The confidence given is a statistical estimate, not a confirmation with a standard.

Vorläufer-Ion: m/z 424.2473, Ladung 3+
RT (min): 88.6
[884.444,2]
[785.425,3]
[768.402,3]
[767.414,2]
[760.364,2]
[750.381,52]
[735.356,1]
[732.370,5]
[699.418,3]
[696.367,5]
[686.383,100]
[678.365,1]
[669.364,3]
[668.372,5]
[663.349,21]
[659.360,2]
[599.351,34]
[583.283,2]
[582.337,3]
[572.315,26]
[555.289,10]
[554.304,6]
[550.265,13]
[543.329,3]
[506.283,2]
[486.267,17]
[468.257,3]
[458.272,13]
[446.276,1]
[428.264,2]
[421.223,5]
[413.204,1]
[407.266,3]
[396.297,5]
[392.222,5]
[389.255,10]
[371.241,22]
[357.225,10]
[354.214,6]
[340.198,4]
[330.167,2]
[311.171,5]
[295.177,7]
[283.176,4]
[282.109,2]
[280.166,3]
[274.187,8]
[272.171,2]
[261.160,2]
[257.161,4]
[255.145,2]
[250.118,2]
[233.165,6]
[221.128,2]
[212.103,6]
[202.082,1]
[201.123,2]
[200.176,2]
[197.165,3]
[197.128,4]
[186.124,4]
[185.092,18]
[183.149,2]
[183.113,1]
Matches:
  KFIPGGVNSPVR: very high, 99%
Mods: none | Chemical formula: C58H95N17O15 | Calculated mass: 1269.7194 Da | Error: +0.6 ppm | Explained intensity: 28%
What each peak is: 186.124 is y3^2, 212.103 is int. PGG, 221.128 is y4-17^2, 257.161 is y2-17, 272.171 is b5^2, 274.187 is y2, 311.171 is int. PGGV, 354.214 is y3-17, 371.241 is y3, 389.255 is b3, 458.272 is y4, 543.329 is b5, 554.304 is y5-18, 555.289 is y5-17, 572.315 is y5, 582.337 is b6-18, 699.418 is b7, 767.414 is y8-18, 768.402 is y8-17, 785.425 is y8

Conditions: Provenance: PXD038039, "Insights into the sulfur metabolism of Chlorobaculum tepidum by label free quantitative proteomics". This sample is of Chlorobaculum tepidum TLS origin. Conditions of this sample: material: whole cell lysate; time: 40 hours post incubation. Digestion of the proteins employed trypsin. Fragmented by HCD.